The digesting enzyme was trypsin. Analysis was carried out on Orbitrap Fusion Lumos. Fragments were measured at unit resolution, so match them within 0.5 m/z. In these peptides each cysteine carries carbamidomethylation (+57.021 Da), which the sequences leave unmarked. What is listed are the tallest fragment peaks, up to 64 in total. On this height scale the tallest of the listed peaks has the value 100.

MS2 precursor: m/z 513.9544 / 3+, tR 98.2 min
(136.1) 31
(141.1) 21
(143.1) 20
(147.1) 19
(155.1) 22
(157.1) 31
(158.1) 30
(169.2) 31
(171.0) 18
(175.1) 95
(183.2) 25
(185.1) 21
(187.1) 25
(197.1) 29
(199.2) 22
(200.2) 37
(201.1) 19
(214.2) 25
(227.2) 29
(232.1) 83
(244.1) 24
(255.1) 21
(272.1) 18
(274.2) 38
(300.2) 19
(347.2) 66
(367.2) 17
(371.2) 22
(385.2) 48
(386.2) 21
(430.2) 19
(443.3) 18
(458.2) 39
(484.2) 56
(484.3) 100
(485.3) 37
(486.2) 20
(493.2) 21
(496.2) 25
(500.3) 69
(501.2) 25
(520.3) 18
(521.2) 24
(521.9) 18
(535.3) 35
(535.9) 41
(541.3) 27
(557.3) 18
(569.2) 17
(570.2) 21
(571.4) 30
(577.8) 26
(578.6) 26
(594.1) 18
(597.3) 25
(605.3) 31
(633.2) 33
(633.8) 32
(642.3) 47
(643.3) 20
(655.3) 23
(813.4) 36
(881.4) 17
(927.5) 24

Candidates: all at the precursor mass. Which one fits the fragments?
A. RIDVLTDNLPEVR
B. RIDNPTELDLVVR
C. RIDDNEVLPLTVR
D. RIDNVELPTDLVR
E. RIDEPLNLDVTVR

A, sequence RIDVLTDNLPEVR. Matched fragment ions of the b and y series: 13 for A, 10 for B, 8 for C, 9 for D and 6 for E.

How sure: 99%
Peak identities: 136.1 is b2^2, 157.1 is y1-H2O, 175.1 is y1, 274.2 is y2, 367.2 is b3-H2O, 385.2 is b3, 484.3 is b4, 485.3 is b4 isotope, 500.3 is y4, 501.2 is y4 isotope, 521.2 is b9^2, 569.2 is b10^2 or y10-H2O^2, 578.6 is y10^2, 597.3 is b5, 633.8 is b11^2, 813.4 is b7, 927.5 is b8